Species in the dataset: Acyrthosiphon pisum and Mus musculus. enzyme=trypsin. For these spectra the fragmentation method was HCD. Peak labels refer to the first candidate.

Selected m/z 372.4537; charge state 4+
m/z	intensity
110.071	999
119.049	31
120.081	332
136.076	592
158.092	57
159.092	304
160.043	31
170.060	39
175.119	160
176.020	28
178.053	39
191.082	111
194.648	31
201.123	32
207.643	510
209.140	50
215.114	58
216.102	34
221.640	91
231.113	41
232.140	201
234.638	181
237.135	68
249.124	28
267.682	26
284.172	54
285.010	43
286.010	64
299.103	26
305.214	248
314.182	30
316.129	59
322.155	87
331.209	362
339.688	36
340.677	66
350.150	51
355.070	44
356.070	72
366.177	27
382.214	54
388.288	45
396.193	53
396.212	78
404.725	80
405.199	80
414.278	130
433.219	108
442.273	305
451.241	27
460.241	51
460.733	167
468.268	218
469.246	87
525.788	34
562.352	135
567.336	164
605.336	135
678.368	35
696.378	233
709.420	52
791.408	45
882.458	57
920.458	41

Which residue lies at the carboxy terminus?
Arginine, written R.

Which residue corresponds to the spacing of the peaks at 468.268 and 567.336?
Peak-to-peak difference 99.068; matches valine (V), residue mass 99.068.

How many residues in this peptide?
Its length is 9 residues.

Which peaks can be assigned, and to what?
y1 +R = 175.119, y2 +G = 232.140, y3 +V = 331.209, y4 +H = 468.268, y4++ = 234.638, y5 +V = 567.336, y5++ = 284.172, y6 +E = 696.378, y7 +W = 882.458, b1 +(+304.21)-H = 442.273, b1++ = 221.640, b2 +Y = 605.336, b3++ +W = 396.212, b4 +E = 920.458, b4++ = 460.733, y1-NH3 = 158.092, y2-NH3 = 215.114, y3-NH3 = 314.182, y4-NH3 = 451.241, y6-H2O = 678.368, y6-H2O++ = 339.688, y7-NH3++ = 433.219, a1 = 414.278, int(VH-CO) = 209.140, int(VH) = 237.135, int(WE) = 316.129, int(YW-CO) = 322.155, int(YW) = 350.150, int(EVH) = 366.177, immonium H = 110.071, immonium Y = 136.076, immonium W = 159.092, intact tag = 305.214

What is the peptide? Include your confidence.
(+304.21)-HYWEVHVGR
How sure: confident

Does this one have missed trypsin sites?
None.

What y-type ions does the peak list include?
y1, y2, y3, y4, y5, y6 and y7.